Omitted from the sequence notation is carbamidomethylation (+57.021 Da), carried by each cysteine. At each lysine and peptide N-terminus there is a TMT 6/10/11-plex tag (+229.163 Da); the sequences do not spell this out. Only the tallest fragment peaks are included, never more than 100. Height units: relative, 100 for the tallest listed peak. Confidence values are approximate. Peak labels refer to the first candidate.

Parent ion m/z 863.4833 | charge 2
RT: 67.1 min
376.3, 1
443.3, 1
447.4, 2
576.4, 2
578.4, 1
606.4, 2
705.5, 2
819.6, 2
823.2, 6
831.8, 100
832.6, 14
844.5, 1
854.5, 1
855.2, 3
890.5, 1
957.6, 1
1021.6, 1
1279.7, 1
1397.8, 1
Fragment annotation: 376.3 = y1 +K, 447.4 = y2 +A, 576.4 = y3 +E, 443.3 = b2 +VN, 606.4 = b3 +Y, 705.5 = b4 +V, 1279.7 = b9, 578.4 = a3
Best candidate: VNYVNAM[Oxidation]IEAK
Chance of being right: 90%
Mass error: -0.9 ppm
Explained intensity: 9%
Cleavages seen: 6 of 10
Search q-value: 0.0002
Protein: D-3-phosphoglycerate dehydrogenase (Synpcc7942_1501, Q31N38)
Location: 400-410
Observed mass: 1724.952 Da
Stretches of unproven order: V1-N2, N5-I8

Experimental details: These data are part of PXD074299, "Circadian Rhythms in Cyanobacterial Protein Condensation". The sample originates from Synechococcus elongatus PCC 7942 = FACHB-805. Sample details: strain: PCC 7942; time: dusk; extract: insoluble pellet fraction. Protease for the digest: trypsin. Precursors were fragmented using CID; instrument: Orbitrap Fusion Lumos. Expect fragment mass errors of up to 0.5 m/z.